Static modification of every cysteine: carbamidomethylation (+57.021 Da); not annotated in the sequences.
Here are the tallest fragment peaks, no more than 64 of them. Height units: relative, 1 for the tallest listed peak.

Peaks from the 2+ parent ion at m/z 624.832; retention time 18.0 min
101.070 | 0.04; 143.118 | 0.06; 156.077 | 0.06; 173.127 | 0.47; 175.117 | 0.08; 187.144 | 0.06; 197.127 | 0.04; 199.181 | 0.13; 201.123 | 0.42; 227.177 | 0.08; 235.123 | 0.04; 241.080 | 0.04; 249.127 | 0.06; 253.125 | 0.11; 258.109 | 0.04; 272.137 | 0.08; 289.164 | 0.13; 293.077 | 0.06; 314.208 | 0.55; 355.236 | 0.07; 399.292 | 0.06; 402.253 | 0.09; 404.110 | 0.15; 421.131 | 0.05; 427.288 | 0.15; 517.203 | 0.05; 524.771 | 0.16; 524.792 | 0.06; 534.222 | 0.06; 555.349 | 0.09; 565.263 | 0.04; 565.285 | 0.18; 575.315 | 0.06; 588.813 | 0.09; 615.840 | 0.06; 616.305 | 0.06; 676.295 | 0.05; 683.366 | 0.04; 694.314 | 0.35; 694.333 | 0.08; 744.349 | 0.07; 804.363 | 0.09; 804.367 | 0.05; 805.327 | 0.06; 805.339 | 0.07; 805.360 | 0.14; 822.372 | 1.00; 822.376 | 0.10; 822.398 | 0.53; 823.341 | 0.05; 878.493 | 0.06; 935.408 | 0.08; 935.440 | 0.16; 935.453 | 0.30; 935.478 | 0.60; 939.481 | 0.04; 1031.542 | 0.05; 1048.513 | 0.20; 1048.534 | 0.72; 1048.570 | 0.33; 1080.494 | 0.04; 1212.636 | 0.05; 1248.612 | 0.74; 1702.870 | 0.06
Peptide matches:
1. TVLIQEM[+31.9898]INR	0.90
Mods: dioxidation on M7 | Calculated mass: 1247.6544 Da | Bond coverage: 8 of 9 | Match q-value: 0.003 | Residues the ladder does not order: T1-V2
Peak annotations: {"101.070": "Q immonium", "173.127": "a2", "175.117": "y1", "199.181": "LI-28 internal", "201.123": "b2", "227.177": "LI internal", "258.109": "QE internal", "272.137": "y2-17", "289.164": "y2", "293.077": "EM[+31.9898] internal", "314.208": "b3", "355.236": "LIQ internal", "399.292": "a4", "402.253": "y3", "421.131": "QEM[+31.9898] internal", "427.288": "b4", "524.771": "y8(2+)", "534.222": "IQEM[+31.9898] internal", "555.349": "b5", "565.285": "y4", "615.840": "p-18(2+)", "616.305": "p-17(2+)", "676.295": "y5-18", "694.314": "y5", "804.367": "y6-18", "805.360": "y6-17", "822.376": "y6", "935.453": "y7", "1031.542": "y8-17", "1048.534": "y8"}

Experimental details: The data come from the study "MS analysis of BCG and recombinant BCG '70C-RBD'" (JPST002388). Sample conditions: organism: Mycobacterium bovis BCG; medium: Sauton medium; extract: SDS-PAGE gel band, in-gel trypsin digest. Digestion protease: trypsin. Measurements were performed with TripleTOF 5600 as the instrument.